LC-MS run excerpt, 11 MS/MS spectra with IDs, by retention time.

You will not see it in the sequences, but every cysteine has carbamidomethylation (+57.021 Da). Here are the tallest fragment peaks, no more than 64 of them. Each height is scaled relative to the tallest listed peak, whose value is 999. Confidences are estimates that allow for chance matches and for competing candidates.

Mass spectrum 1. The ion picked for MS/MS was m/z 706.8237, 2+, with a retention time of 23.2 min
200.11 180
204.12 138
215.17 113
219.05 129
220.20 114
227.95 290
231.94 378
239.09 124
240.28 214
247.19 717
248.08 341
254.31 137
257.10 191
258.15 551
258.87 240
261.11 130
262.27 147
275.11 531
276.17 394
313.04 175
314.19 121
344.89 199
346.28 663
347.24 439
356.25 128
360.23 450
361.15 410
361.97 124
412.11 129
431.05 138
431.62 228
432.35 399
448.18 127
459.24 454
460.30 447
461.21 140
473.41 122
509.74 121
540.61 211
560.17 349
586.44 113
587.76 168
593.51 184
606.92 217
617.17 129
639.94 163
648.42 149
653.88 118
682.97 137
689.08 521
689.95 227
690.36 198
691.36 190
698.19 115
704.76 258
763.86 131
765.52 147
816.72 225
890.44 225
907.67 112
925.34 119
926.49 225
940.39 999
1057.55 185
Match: ACLQPSTDPHMR
Certainty: very likely, 85%
Calculated mass: 1411.6337 Da
Error: -0.6 ppm
Measured neutral mass: 1411.633 Da
Labelled peaks: 940.39 y8; 231.94 b2 +AC; 473.41 b4 +LQ; 204.12 a2

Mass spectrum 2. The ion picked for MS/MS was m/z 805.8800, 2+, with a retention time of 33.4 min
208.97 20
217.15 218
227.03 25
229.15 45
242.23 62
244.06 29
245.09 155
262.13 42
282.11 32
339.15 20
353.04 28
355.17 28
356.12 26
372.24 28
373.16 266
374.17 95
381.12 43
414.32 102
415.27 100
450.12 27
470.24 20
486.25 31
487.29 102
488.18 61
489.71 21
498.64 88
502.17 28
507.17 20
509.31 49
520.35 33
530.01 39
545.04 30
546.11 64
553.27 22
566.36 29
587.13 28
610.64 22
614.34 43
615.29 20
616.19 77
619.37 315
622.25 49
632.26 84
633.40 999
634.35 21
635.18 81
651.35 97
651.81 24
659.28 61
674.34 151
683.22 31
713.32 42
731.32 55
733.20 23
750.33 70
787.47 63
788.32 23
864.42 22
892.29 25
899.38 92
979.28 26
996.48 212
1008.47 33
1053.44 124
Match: MLQPSGPPADKPEEN via the M+1 peak
Certainty: very likely, 90%
Calculated mass: 1608.7454 Da
Measured neutral mass: 1609.745 Da (M+1 peak)
Labelled peaks: 262.13 y2 +EN; 488.18 y4 +PE; 616.19 y5 +K; 731.32 y6 +D; 899.38 y8 +PA; 996.48 y9 +P; 498.64 y9++; 1053.44 y10 +G; 619.37 y12++ +PS; 245.09 b2 +ML; 373.16 b3 +Q; 470.24 b4 +P; 614.34 b6 +SG; 244.06 y2-H2O; 713.32 y6-H2O; 674.34 y13-H2O++; 227.03 b2-H2O; 355.17 b3-H2O; 217.15 a2; 374.17 b3 M+1; 615.29 b6 M+1

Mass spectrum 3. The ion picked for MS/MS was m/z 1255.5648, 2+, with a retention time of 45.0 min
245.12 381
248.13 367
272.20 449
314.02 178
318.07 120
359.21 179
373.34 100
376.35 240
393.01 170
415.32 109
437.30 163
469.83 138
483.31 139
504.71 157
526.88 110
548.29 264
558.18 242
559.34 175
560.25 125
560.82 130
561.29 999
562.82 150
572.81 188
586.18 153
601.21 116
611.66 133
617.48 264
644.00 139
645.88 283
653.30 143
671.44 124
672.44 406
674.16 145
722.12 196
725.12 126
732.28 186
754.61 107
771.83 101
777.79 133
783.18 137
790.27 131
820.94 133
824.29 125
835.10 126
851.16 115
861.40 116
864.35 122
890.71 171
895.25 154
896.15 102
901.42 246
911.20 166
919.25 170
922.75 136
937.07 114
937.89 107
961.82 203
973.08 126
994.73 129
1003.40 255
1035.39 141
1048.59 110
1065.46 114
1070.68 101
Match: KPFMLDEEGDAQTEETQPSETK
Certainty: near certain, 99%
Calculated mass: 2509.1166 Da
Error: -0.6 ppm
Measured neutral mass: 2509.115 Da
Labelled peaks: 248.13 y2 +TK; 561.29 y5 +PSE; 790.27 y7 +TQ; 919.25 y8 +E; 1048.59 y9 +E; 373.34 b3 +KPF; 617.48 b5 +ML; 732.28 b6 +D; 861.40 b7 +E; 359.21 y3-H2O; 901.42 y8-H2O; 672.44 b12-H2O++ or y6-NH3

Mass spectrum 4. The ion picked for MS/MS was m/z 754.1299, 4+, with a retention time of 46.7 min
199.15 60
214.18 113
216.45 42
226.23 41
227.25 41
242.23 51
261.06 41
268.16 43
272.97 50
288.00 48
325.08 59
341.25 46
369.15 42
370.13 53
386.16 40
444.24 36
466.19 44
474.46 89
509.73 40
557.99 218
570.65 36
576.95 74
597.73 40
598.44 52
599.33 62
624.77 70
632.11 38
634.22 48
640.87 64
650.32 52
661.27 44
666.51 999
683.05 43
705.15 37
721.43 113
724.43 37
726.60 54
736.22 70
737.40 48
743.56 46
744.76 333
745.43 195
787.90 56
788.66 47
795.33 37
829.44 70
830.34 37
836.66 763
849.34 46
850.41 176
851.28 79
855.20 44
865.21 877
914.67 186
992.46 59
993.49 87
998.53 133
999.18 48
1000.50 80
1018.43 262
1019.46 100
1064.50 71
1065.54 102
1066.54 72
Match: APESPPAAEPAPAVGPAGDPCPPRQPQPVR
Certainty: very likely, 90%
Calculated mass: 3012.4876 Da
Error: +1.0 ppm
Measured neutral mass: 3012.490 Da
Labelled peaks: 724.43 y6; 836.66 y15++; 557.99 y15+++; 865.21 y16++ +G; 914.67 y17++ +V; 998.53 y19++ +PA; 650.32 b7; 721.43 b8 +A; 850.41 b9 +E; 474.46 b10++ +P; 1018.43 b11 +A; 1000.50 b11-H2O; 666.51 y11++ or y19+++; 851.28 b9 M+1; 1019.46 b11 M+1

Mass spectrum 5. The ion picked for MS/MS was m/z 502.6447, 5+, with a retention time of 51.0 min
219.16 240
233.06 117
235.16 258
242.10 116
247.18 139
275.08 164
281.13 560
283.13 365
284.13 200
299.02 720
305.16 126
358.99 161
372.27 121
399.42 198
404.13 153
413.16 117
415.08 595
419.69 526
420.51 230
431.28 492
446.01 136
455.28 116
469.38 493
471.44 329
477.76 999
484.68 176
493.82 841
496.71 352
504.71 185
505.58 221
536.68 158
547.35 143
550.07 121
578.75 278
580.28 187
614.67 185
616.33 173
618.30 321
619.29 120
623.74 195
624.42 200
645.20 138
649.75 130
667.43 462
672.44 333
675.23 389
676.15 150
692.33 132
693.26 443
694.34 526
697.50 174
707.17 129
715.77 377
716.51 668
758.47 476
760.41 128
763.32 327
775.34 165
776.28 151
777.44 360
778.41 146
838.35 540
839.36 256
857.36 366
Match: HHGVPFYVAAPSSSCDLHLETGK
Certainty: near certain, 99%
Calculated mass: 2508.1856 Da
Error: +0.6 ppm
Measured neutral mass: 2508.187 Da
Labelled peaks: 305.16 y3 +TGK; 547.35 y5 +LE; 399.42 y7++ +LH; 667.43 y12++; 715.77 y13++ +P; 477.76 y13+++; 275.08 b2 +HH; 431.28 b4 +GV; 675.23 b6 +PF; 838.35 b7 +Y; 419.69 b7++; 469.38 b8++ +V; 504.71 b9++ +A; 857.36 b16++; 413.16 b4-H2O; 247.18 a2; 839.36 b7 M+1

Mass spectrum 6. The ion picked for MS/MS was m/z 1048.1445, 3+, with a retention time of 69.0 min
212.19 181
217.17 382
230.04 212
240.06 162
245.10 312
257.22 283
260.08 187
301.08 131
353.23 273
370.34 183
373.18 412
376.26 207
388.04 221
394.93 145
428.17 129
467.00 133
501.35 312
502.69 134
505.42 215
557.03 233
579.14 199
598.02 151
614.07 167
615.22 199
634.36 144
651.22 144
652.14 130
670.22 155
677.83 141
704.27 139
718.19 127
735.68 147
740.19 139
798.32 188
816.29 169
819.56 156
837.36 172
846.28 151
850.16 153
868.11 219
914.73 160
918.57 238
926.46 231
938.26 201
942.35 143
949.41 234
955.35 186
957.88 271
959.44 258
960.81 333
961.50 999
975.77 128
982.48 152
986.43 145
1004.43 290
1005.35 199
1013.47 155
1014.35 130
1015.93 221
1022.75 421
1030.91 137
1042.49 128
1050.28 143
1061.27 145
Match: LMQQLQDLEECREELDADEYEETKK
Certainty: near certain, 99%
Calculated mass: 3141.4118 Da
Error: -0.0 ppm
Measured neutral mass: 3141.412 Da
Labelled peaks: 376.26 y3 +TKK; 505.42 y4 +E; 634.36 y5 +E; 926.46 y7 +EY; 735.68 y12++; 957.88 y15++ +CRE; 1022.75 y16++ +E; 245.10 b2 +LM; 373.18 b3 +Q; 501.35 b4 +Q; 837.36 b13++; 1015.93 b16++ +ELD; 257.22 y2-H2O; 217.17 a2

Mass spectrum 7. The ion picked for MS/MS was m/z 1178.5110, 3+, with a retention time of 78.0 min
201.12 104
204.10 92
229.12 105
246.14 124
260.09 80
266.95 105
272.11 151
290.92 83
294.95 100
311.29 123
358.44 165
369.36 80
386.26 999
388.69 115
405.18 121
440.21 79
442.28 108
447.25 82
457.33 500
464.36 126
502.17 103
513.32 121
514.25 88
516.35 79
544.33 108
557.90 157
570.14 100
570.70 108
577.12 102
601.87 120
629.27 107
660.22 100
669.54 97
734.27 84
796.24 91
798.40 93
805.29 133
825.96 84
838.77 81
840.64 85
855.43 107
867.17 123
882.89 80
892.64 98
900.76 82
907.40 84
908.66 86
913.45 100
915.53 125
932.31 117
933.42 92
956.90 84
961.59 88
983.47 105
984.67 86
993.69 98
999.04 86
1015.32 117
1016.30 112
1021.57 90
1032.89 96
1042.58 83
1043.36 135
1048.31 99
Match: LASYLSGCHGDGGEEGLPMEAEACEDEVLAPGGR
Certainty: very likely, 90%
Calculated mass: 3532.5181 Da
Error: -2.0 ppm
Measured neutral mass: 3532.511 Da
Labelled peaks: 386.26 y4; 457.33 y5 +A; 669.54 y7 +VL; 798.40 y8 +E; 913.45 y9 +D; 1042.58 y10 +E; 272.11 b3 +LAS; 440.21 y5-NH3

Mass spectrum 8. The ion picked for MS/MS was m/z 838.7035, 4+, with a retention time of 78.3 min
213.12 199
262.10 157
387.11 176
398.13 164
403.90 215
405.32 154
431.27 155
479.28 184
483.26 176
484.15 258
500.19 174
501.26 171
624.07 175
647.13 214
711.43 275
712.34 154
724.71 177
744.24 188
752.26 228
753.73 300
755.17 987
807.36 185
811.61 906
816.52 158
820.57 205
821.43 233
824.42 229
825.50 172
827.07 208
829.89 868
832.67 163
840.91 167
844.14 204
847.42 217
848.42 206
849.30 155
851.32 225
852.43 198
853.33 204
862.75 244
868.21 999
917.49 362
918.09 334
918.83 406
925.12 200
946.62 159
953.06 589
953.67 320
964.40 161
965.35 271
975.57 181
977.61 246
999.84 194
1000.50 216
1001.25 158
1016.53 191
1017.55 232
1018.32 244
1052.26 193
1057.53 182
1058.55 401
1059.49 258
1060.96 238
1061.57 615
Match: EFKPADSSLQQSEAVILSETISPLRPQRPK
Certainty: very likely, 90%
Calculated mass: 3350.7834 Da
Error: +0.4 ppm
Measured neutral mass: 3350.785 Da
Labelled peaks: 647.13 y11++; 711.43 y12++ +E; 755.17 y13++ +S; 811.61 y14++ +L; 868.21 y15++ +I; 917.49 y16++ +V; 953.06 y17++ +A; 1017.55 y18++ +E; 1061.57 y19++ +S; 405.32 b3 +EFK; 975.57 b9; 387.11 b3-H2O

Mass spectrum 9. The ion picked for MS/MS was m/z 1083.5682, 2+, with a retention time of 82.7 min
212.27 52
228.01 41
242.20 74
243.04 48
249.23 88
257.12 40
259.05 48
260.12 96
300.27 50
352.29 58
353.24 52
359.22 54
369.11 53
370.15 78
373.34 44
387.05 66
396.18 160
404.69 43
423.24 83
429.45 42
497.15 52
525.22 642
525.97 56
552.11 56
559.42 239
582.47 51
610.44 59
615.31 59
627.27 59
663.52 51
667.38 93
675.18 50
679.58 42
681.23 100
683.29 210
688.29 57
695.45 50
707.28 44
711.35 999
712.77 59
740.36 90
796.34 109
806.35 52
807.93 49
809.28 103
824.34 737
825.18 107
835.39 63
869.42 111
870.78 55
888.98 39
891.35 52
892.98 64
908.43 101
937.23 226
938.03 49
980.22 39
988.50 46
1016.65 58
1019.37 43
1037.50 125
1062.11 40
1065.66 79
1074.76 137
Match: KLQQELEFLEVQEEYIK
Certainty: near certain, 99%
Calculated mass: 2165.1256 Da
Error: -1.7 ppm
Measured neutral mass: 2165.122 Da
Labelled peaks: 260.12 y2 +IK; 423.24 y3 +Y; 552.11 y4 +E; 681.23 y5 +E; 809.28 y6 +Q; 908.43 y7 +V; 1037.50 y8 +E; 370.15 b3 +KLQ; 627.27 b5 +QE; 740.36 b6 +L; 869.42 b7 +E; 891.35 y7-NH3; 352.29 b3-H2O; 988.50 a8; 1074.76 precursor-H2O++

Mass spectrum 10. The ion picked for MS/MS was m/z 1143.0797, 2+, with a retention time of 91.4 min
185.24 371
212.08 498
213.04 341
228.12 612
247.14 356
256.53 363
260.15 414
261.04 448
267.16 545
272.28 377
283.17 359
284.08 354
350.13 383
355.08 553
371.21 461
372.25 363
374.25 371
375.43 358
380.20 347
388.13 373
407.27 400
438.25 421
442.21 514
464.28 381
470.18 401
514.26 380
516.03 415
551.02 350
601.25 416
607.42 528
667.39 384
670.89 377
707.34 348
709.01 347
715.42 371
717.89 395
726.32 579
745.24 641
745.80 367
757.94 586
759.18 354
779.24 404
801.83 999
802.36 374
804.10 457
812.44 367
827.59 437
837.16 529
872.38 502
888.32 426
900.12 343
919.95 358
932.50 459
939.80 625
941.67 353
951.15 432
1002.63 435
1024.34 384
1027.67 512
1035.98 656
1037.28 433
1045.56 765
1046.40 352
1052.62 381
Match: VLHEEHIELLMEEFEFLK
Certainty: near certain, 98%
Calculated mass: 2284.1450 Da
Error: -0.0 ppm
Measured neutral mass: 2284.145 Da
Labelled peaks: 260.15 y2 +LK; 407.27 y3 +F; 812.44 y6 +EFE; 350.13 b3 +VLH; 745.24 b6 +EEH; 185.24 a2

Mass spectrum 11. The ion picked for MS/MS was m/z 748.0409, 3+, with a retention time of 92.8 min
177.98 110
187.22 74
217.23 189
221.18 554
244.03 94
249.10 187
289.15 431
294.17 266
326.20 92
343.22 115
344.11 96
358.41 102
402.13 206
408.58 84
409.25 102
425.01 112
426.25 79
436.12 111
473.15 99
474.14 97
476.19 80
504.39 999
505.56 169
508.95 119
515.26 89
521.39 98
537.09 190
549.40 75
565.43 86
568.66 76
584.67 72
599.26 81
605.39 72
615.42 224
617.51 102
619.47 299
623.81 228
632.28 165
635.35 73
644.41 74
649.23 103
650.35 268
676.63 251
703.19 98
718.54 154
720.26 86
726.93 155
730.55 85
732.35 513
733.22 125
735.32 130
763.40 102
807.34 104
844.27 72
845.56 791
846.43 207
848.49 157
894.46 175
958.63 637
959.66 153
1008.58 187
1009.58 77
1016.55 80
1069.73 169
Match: MLGGNDFLVSVTNSMTVSELK
Certainty: very likely, 90%
Calculated mass: 2241.1021 Da
Error: -0.6 ppm
Measured neutral mass: 2241.101 Da
Labelled peaks: 476.19 y4; 676.63 y6 +TV; 807.34 y7 +M; 894.46 y8 +S; 1008.58 y9 +N; 473.15 b5; 735.32 b7 +DF; 848.49 b8 +L; 718.54 b14++; 508.95 b10-H2O++; 217.23 a2; 1009.58 y9 M+1

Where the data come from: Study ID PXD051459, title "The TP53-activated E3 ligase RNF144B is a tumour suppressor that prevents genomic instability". Material from Mus musculus was analysed. The proteins were cleaved with trypsin. Which instrument and fragmentation? Orbitrap Eclipse and HCD. Fragment masses are of low resolution, good to about 0.5 m/z.